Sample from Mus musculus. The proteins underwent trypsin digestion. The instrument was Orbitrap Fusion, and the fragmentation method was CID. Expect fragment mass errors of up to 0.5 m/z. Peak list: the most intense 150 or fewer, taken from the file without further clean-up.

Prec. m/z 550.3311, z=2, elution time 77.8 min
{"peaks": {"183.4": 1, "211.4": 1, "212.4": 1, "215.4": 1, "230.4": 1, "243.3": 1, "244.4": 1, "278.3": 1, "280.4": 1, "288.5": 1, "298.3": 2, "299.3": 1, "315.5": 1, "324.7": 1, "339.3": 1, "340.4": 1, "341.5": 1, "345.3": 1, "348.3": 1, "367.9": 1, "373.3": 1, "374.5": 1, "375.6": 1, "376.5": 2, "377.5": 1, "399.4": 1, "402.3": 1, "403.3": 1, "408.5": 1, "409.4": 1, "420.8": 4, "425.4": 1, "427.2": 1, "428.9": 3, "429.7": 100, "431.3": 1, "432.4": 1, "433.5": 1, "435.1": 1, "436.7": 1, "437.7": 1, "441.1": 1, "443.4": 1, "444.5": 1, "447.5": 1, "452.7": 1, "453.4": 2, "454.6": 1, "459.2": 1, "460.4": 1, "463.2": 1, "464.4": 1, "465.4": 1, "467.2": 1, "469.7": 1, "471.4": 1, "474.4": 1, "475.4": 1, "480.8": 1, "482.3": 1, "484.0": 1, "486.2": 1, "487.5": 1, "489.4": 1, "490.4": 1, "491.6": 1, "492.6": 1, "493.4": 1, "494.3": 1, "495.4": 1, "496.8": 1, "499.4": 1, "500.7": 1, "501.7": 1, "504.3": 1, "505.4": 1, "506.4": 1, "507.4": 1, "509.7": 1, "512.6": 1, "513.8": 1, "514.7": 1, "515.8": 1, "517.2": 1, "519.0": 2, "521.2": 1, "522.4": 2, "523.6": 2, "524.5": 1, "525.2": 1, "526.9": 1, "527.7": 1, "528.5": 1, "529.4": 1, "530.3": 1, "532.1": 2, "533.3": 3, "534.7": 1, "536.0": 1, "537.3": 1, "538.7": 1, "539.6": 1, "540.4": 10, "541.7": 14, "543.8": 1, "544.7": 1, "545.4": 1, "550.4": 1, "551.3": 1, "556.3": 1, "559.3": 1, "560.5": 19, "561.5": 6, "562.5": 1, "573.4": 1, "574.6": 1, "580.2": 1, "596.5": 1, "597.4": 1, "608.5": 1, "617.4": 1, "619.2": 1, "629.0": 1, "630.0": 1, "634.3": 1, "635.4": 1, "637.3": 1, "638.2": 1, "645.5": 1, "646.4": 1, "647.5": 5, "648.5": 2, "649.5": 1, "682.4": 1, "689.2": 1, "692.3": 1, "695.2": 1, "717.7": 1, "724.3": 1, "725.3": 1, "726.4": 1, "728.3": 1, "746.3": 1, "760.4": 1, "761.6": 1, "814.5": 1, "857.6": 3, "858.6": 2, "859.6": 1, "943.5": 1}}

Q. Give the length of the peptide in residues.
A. Residue count: 8.

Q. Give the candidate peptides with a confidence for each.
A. {"IEPLSPSK[+229.1629]": "99%"}

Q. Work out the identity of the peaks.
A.
429.7: y6++
560.5: y3
541.7: precursor-H2O++
540.4: b5
561.5: y3 13C
647.5: y4
857.6: y6
522.4: b5-H2O
453.4: b4
858.6: y6 13C
648.5: y4 13C